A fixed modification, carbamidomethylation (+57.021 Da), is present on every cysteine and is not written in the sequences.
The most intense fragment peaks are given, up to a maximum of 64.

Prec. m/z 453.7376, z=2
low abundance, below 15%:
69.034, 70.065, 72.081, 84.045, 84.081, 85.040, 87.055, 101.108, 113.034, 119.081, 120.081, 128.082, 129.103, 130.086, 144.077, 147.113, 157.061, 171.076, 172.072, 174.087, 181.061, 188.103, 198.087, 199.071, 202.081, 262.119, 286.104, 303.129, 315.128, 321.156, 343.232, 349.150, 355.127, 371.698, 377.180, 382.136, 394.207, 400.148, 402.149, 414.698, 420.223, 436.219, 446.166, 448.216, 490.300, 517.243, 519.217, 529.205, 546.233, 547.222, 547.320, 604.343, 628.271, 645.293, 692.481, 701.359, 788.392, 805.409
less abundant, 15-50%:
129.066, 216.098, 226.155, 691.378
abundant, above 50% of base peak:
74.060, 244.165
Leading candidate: TNSGGFVPK
Conf.: very high
PTMs: none
Chemical formula: C40H63N11O13
Monoisotopic mass: 905.4607 Da
Explained intensity: 78%
Backbone bonds with an ion: 8 of 8
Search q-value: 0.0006
Residues whose order the peaks leave open: none
Annotation:
147.113 → y1
244.165 → y2
343.232 → y3
490.300 → y4
547.320 → y5
604.343 → y6
691.378 → y7
805.409 → y8
216.098 → b2
303.129 → b3
129.103 → y1-H2O
130.086 → y1-NH3
226.155 → y2-H2O
788.392 → y8-NH3
394.207 → y8-H2O++
198.087 → b2-H2O
199.071 → b2-NH3
286.104 → b3-NH3
400.148 → b5-NH3
546.233 → b6-H2O
547.222 → b6-NH3
645.293 → b7-H2O
74.060 → a1
188.103 → a2
174.087 → NS-CO internal
202.081 → NS internal
262.119 → GGF internal
349.150 → SGGF internal
70.065 → imm. P
72.081 → imm. V
84.081 → imm. K-NH3
87.055 → imm. N
101.108 → imm. K
120.081 → imm. F

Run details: Experimental condition: organism: Helicobacter pylori. The proteins were cleaved with trypsin.